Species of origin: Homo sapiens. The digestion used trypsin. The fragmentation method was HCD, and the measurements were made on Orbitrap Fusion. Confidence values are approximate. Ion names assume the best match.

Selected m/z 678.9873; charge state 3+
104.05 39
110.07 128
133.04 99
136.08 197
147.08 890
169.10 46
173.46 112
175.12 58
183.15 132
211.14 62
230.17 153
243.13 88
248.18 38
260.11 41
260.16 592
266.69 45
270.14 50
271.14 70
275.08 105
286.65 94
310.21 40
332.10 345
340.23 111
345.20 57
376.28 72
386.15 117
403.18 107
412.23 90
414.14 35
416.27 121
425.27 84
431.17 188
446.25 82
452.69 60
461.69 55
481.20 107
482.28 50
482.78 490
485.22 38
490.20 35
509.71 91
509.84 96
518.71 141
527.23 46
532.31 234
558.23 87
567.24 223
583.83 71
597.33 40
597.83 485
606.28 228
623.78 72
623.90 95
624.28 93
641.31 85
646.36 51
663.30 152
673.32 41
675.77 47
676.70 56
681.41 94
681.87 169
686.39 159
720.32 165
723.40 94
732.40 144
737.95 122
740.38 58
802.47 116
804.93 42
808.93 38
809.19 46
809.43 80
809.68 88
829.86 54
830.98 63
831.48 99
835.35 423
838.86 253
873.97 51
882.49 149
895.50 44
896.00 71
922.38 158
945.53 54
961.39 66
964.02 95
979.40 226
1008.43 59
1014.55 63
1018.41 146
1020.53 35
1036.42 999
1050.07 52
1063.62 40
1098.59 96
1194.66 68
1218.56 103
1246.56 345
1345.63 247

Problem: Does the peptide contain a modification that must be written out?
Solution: Yes, it carries a TMT 6/10/11-plex tag on the N-terminus, carbamidomethylation on C3 and carbamidomethylation on C13.

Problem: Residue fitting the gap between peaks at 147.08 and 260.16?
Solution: With a residue mass of 113.08, leucine or isoleucine (L/I) matches the gap of 113.08.

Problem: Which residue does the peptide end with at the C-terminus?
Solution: Glutamine, symbol Q.

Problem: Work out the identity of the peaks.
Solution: 133.04 [C(cam) immonium] | 147.08 [y1+] | 230.17 [cleaved tag] | 243.13 [y2-NH3+] | 260.16 [y2+] | 271.14 [internal-NGV] | 275.08 [internal-C(cam)GG] | 310.21 [internal-PLV] | 332.10 [internal-C(cam)NG] | 345.20 [b1+] | 431.17 [internal-VC(cam)NG] | 446.25 [b2+] | 606.28 [b3+] | 641.31 [internal-PLVC(cam)NG] | 663.30 [b4+] | 673.32 [parent-NH3+++] | 720.32 [b5+] | 835.35 [b6+] | 922.38 [b7+] | 961.39 [b8-H2O+] | 979.40 [b8+] | 1008.43 [a9+] | 1018.41 [b9-H2O+] | 1036.42 [b9+] | 1218.56 [a11+] | 1246.56 [b11+] | 1345.63 [b12+]

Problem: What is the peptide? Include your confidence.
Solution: (tmt)-DTC(cam)GGDSGGPLVC(cam)NGVLQ, 99%

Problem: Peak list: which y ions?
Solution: y1 and y2.

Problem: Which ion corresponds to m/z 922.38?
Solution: The peak at m/z 922.38 comes from b7+, that is, the first 7 residues (DTCGGDS), charge 1+.

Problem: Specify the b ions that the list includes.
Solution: b1, b2, b3, b4, b5, b6, b7, b8, b9, b11 and b12.